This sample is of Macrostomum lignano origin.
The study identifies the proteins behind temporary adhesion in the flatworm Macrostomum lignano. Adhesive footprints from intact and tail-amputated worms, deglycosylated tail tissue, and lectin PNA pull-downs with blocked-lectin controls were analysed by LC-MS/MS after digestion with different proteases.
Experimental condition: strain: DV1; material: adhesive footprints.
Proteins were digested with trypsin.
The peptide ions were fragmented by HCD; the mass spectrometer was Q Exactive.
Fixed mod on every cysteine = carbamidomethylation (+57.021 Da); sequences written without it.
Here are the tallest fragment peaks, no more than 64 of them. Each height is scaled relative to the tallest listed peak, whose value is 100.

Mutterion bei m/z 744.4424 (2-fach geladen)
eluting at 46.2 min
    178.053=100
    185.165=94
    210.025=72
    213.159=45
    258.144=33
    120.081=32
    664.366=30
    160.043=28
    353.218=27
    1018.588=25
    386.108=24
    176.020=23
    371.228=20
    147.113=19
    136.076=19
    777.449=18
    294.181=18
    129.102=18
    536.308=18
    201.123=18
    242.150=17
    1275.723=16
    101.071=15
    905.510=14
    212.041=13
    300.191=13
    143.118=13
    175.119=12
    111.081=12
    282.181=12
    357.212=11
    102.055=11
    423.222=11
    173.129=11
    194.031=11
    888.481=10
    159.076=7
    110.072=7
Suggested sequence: VISAVLQLGAIEFK (prob. 0.99)
Mods: none
Formula: C70H118N16O19
Neutral mass: 1486.870 Da
Order taken from the database: V1-I2, G9-A10
Annotated peaks: 101.07: imm(Q), 102.06: imm(E), 120.08: imm(F), 129.10: y1-H2O, 147.11: y1, 159.08: SA internal, 173.13: IS-CO internal, 185.17: a2, 201.12: IS internal, 213.16: b2, 242.15: LQ internal, 258.14: SAV internal, 282.18: b3-H2O, 294.18: y2, 300.19: b3, 353.22: b4-H2O, 371.23: b4, 423.22: y3, 536.31: y4, 664.37: y6, 777.45: y7, 888.48: y8-NH3, 905.51: y8, 1018.59: y9, 1275.72: y12